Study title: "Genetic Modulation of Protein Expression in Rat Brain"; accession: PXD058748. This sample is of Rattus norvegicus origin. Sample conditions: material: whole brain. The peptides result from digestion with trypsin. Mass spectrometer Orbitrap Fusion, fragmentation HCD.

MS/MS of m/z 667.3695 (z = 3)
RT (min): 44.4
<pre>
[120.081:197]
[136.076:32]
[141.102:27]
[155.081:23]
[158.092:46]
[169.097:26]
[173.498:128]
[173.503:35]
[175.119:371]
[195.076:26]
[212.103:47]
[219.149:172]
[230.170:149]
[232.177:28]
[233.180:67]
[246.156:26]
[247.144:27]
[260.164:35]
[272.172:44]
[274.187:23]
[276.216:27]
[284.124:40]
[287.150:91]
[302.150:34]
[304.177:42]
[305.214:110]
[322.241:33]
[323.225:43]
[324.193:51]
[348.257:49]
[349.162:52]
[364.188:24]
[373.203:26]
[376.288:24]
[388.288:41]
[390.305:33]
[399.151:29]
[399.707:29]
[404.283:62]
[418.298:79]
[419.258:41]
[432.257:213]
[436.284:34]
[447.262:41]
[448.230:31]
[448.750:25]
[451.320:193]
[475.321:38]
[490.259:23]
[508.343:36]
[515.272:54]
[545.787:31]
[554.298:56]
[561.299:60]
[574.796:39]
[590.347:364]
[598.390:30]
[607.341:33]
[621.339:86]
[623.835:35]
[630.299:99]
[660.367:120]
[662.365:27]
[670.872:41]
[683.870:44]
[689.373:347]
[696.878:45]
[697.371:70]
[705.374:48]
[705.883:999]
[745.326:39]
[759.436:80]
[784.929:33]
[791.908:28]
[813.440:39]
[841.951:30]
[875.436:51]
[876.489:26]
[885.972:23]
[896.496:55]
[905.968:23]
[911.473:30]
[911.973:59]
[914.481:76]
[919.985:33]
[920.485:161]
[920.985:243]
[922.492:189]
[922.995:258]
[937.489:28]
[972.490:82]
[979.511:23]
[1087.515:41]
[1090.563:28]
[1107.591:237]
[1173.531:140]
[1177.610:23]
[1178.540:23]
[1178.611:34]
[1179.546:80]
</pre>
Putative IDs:
  [+304.2071]-IGDFRPNHVVEGTVR, probability 99%
Modified residues: a TMTpro tag on the N-terminus | Molecular formula: C82[13C]7H143N25[15N]2O25 | Theoretical neutral mass: 1999.0924 Da | Precursor error: -2.9 ppm | Matched intensity: 49% | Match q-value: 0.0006 | Organism: Rattus norvegicus | Measured neutral mass: 1999.087 Da
Assigned peaks: 705.883 = y12^2, 175.119 = y1, 590.347 = b3, 1107.591 = y10, 432.257 = y4, 120.081 = imm(F), 660.367 = y6, 305.214 = whole tag, 621.339 = b8^2, 759.436 = y7, 418.298 = b1, 697.371 = y12-17^2, 561.299 = y5, 554.298 = y10^2, 896.496 = y8, 515.272 = internal FRPN, 349.162 = internal PNH, 212.103 = internal PN, 158.092 = y1-17, 696.878 = y12-18^2, 304.177 = internal FR, 447.262 = b5^2, 670.872 = b9^2, 813.440 = b12^2, 475.321 = b2, 623.835 = y11-17^2, 784.929 = b11^2, 390.305 = a1, 448.230 = internal PNHV, 545.787 = y10-17^2, 791.908 = y14^2, 1090.563 = y10-17, 662.365 = b9-17^2, 876.489 = b5-17, 448.750 = y8^2, 274.187 = y2